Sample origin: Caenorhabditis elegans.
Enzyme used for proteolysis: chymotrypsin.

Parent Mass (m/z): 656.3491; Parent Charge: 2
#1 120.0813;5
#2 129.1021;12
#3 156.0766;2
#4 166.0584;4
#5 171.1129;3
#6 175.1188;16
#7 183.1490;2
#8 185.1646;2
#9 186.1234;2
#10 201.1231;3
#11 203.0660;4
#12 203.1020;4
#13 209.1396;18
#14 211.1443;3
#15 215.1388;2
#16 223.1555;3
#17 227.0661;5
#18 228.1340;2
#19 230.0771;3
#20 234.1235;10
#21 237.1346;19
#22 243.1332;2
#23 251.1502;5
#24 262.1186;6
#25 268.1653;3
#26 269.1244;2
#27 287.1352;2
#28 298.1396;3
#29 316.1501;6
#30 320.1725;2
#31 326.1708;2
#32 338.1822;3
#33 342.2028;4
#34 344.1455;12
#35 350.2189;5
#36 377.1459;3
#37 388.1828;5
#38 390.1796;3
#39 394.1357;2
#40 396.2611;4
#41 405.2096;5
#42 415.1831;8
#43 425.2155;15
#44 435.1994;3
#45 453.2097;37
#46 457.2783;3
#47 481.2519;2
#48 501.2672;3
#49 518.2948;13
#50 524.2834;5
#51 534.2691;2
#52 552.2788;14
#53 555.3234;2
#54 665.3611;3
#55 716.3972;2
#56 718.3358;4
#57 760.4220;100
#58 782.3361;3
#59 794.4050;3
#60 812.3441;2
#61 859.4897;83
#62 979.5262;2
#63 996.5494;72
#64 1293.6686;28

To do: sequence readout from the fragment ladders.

The precursor m/z of 656.3491 at charge 2+ translates to a neutral mass of 1310.684 Da.

y ions in order from the C-terminus, measured from water plus a proton (19.018):
y1 175.1188: +156.1010 = R
y3 405.2096: +230.0908 = a gap (could be E + T, or M + V, in either order)
y4 518.2948: +113.0852 = L/I
y6 760.4220: +242.1272 = a gap (could be E + L/I, or K + N, in either order)
y7 859.4897: +99.0677 = V
y8 996.5494: +137.0597 = H
Last y ion to MH+: 315.14 = a gap (could be E + W, in either order)

Take a proton (1.007) as the start and read the b series from the N-terminus:
b2 203.0660: +202.0587 = a gap (could be A + M, or D + S, in either order)
b3 316.1501: +113.0841 = L/I
b4 453.2097: +137.0596 = H
b5 552.2788: +99.0691 = V
b6 665.3611: +113.0823 = L/I
b7 794.4050: +129.0439 = E

Partial sequence: <202.0587>LHVLEL<230.0908>R. Any L could be I.

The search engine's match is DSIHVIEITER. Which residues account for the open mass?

202.0587: DS, 202.059 by calculation
230.0908: TE, 230.090 by calculation
Whole peptide: calculated 1310.683 Da, measured 1310.684.

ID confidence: almost certain, 99%
Assignments:
175.1188: y1
405.2096: y3
518.2948: y4
760.4220: y6
859.4897: y7
996.5494: y8
555.3234: y9^2
203.0660: b2
316.1501: b3
453.2097: b4
552.2788: b5
665.3611: b6
794.4050: b7
287.1352: y2-NH3
388.1828: y3-NH3
501.2672: y4-NH3
979.5262: y8-NH3
298.1396: b3-H2O
435.1994: b4-H2O
534.2691: b5-H2O
425.2155: a4
524.2834: a5
201.1231: SI internal
209.1396: HV-CO internal
215.1388: IT internal
223.1555: IH-CO internal
237.1346: HV internal
243.1332: IE internal
251.1502: IH internal
320.1725: SIH-H2O internal
338.1822: SIH internal
342.2028: VIE internal
350.2189: IHV internal